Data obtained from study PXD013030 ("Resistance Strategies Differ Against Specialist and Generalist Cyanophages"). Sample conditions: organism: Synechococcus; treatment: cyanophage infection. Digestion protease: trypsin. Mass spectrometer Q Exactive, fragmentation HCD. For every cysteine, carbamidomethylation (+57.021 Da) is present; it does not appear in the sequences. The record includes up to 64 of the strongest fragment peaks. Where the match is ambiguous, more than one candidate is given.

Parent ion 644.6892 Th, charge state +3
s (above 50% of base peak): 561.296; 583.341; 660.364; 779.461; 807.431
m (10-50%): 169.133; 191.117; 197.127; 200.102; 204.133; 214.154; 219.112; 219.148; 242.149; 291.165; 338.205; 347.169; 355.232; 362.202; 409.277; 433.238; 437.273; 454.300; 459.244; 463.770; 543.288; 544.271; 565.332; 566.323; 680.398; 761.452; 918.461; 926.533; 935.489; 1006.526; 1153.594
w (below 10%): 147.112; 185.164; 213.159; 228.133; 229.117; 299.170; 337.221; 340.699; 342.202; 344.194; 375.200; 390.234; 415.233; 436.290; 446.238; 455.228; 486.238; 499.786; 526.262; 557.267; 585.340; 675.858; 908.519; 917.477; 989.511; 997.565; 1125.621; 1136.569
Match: QILVEPVFAQFVQAASGK
ID confidence: confident, 99%
Mods: none
Molecular formula: C90H142N22O25
Calculated mass: 1931.0516 Da
Precursor error: -3.0 ppm
Intensity explained: 91%
Backbone bonds with an ion: 16 of 17
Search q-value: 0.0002
Precursor neutral mass: 1931.046 Da
Residues the ladder does not order: Q1-I2
Peak labels: y8 = 807.431, y7 = 660.364, b7 = 779.461, y6 = 561.296, b5 = 583.341, y5 = 433.238, y9 = 935.489, y3 = 291.165, y10 = 1006.526, y9-NH3 = 918.461, y6-NH3 = 544.271, y11 = 1153.594, b7-H2O = 761.452, b5-H2O = 565.332, y4 = 362.202, a2 = 214.154, internal AQ = 200.102, b3 = 355.232, y6-H2O = 543.288, internal FAQ = 347.169, b2 = 242.149, b3-NH3 = 338.205, b4 = 454.300, internal PV = 197.127, y9-H2O^2+ = 459.244, b4-NH3 = 437.273, internal PV-CO = 169.133, y2 = 204.133, internal FA = 219.112, internal FA-CO = 191.117, b8 = 926.533, b6 = 680.398, b10 = 1125.621, internal LV-CO = 185.164, b9 = 997.565, internal VQ = 228.133, internal PVFA = 415.233, y11-NH3 = 1136.569, internal QFV = 375.200, y4-H2O = 344.194, internal VE = 229.117, internal VFAQ = 446.238, y9-H2O = 917.477, b8-H2O = 908.519, b3-H2O = 337.221, y1 = 147.112, b4-H2O = 436.290, internal LV = 213.159, internal VQA = 299.170, internal LVE = 342.202